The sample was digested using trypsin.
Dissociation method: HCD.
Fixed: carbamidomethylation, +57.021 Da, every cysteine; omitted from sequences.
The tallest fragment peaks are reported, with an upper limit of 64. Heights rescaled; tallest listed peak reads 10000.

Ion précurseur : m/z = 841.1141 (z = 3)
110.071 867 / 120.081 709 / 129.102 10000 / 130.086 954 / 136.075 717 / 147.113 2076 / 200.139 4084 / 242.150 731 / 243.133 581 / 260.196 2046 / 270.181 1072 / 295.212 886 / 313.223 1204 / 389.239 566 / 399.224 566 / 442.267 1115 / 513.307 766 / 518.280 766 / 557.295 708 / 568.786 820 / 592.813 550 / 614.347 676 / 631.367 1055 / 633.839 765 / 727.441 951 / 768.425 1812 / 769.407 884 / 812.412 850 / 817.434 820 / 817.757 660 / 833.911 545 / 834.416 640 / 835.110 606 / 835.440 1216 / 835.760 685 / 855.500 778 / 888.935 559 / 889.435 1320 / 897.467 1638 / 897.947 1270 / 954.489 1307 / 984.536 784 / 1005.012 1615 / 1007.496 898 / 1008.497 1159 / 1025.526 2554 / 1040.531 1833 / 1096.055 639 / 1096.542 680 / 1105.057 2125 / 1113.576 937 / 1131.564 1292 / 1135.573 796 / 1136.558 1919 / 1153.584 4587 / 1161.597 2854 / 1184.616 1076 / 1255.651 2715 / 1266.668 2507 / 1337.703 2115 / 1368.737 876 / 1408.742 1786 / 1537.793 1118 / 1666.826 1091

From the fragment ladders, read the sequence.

The neutral mass of the precursor (m/z 841.1141, 3+) is 2520.320 Da.

y series (read from the C-terminus; start 19.018, water plus a proton):
y1 147.113: +128.095 = K
y2 260.196: +113.083 = L/I
y3 389.239: +129.043 = E
y4 518.280: +129.041 = E
y5 631.367: +113.087 = L/I
y6 768.425: +137.058 = H
y7 897.467: +129.042 = E
y8 1025.526: +128.059 = Q
y9 1153.584: +128.058 = Q
y10 1266.668: +113.084 = L/I
y11 1337.703: +71.035 = A
y12 1408.742: +71.039 = A
y13 1537.793: +129.051 = E
y14 1666.826: +129.033 = E
From the final y ion to the full peptide (MH+): 854.50 = residues not identified by this step

b series, read from the N-terminus, beginning at a proton (1.007):
b2 200.139: +199.132 = a gap consistent with A + K
b3 313.223: +113.084 = L/I
b4 442.267: +129.044 = E
b5 513.307: +71.040 = A
b6 614.347: +101.040 = T
b7 727.441: +113.094 = L/I
b8 855.500: +128.059 = Q
b9 984.536: +129.036 = E
b10 1113.576: +129.040 = E
b11 1184.616: +71.040 = A
b12 1255.651: +71.035 = A
b13 1368.737: +113.086 = L/I

The steps fix [199.132 Da]LEATLQEEAALQQEHLEELK, where a mass stands for residues that they leave open. Mass does not tell L from I, so L stands for either.

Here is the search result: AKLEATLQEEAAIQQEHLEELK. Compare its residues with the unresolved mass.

Gap 199.132 -> AK (199.132)
Calculated mass 2520.307 Da; observed 2520.320 Da.

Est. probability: 0.90
Annotated peaks: 110.071 -> H immonium, 129.102 -> y1-H2O, 130.086 -> y1-NH3, 147.113 -> y1, 200.139 -> b2, 242.150 -> int LQ, 243.133 -> int LE, 260.196 -> y2, 295.212 -> b3-H2O, 313.223 -> b3, 389.239 -> y3, 442.267 -> b4, 513.307 -> b5, 518.280 -> y4, 557.295 -> b10++, 568.786 -> y9-NH3++, 592.813 -> b11++, 614.347 -> b6, 631.367 -> y5, 633.839 -> y10++, 727.441 -> b7, 768.425 -> y6, 817.434 -> y21+++, 833.911 -> y14++, 834.416 -> y14++ iso1, 835.110 -> precursor-H2O+++, 835.440 -> precursor-NH3+++, 855.500 -> b8, 888.935 -> y15-H2O++, 889.435 -> y15-NH3++, 897.467 -> y7, 897.947 -> y15++, 954.489 -> y16++, 984.536 -> b9, 1005.012 -> y17++, 1008.497 -> y8-NH3, 1025.526 -> y8, 1040.531 -> y18++, 1096.055 -> y19-H2O++, 1096.542 -> b10-NH3, 1105.057 -> y19++, 1113.576 -> b10, 1131.564 -> b20++, 1135.573 -> y9-H2O, 1136.558 -> y9-NH3, 1153.584 -> y9, 1161.597 -> y20++, 1184.616 -> b11, 1255.651 -> b12, 1266.668 -> y10, 1337.703 -> y11, 1368.737 -> b13, 1408.742 -> y12, 1537.793 -> y13, 1666.826 -> y14